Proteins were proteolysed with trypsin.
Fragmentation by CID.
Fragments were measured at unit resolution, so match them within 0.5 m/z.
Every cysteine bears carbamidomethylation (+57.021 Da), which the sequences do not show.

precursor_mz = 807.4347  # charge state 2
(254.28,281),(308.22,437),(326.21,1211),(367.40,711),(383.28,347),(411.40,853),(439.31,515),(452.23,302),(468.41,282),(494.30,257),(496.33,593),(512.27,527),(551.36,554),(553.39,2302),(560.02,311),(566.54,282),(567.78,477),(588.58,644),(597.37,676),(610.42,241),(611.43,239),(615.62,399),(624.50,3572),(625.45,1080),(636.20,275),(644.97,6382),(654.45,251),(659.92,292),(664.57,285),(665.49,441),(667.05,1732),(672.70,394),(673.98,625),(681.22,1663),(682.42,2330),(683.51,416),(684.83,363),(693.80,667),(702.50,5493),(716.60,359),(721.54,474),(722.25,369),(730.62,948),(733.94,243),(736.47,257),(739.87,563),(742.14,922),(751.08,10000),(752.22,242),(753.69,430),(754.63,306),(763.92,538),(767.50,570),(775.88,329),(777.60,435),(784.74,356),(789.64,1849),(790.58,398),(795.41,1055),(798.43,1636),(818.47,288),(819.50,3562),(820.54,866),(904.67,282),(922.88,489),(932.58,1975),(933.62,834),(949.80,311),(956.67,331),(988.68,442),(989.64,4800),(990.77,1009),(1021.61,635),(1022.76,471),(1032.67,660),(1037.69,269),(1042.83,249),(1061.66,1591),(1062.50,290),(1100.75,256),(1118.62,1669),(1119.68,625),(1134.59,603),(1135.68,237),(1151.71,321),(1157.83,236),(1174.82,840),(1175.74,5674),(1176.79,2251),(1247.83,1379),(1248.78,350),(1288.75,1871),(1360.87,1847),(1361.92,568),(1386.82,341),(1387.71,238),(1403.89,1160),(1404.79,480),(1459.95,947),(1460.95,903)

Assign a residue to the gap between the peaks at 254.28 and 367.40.
The residue matching the gap of 113.12 is leucine or isoleucine (L/I), residue mass 113.08.

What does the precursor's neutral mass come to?
It is 1612.855 Da, since (m/z − 1.00728) × 2 gives that value.

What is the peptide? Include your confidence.
* LPDIGEGIHEGEIVK(+8), probability 99%

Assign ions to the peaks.
  254.28 y2
  308.22 b3-H2O
  326.21 b3
  367.40 y3
  411.40 a4
  439.31 b4
  468.41 a5
  553.39 y5
  597.37 a6
  624.50 b12++
  644.97 y12++
  654.45 a7
  682.42 y6 or b7
  702.50 y13++
  730.62 b14++
  742.14 y14-H2O++
  751.08 y14++
  767.50 a8
  795.41 b8
  798.43 parent-H2O++
  819.50 y7
  820.54 y7 isotope
  932.58 y8 or b9
  989.64 y9
  990.77 y9 isotope
  1061.66 b10
  1062.50 b10 isotope
  1118.62 y10 or b11
  1175.74 y11
  1176.79 y11 isotope
  1288.75 y12
  1360.87 b13
  1361.92 b13 isotope
  1386.82 y13-NH3
  1387.71 y13-NH3 isotope
  1403.89 y13
  1404.79 y13 isotope
  1459.95 b14
  1460.95 b14 isotope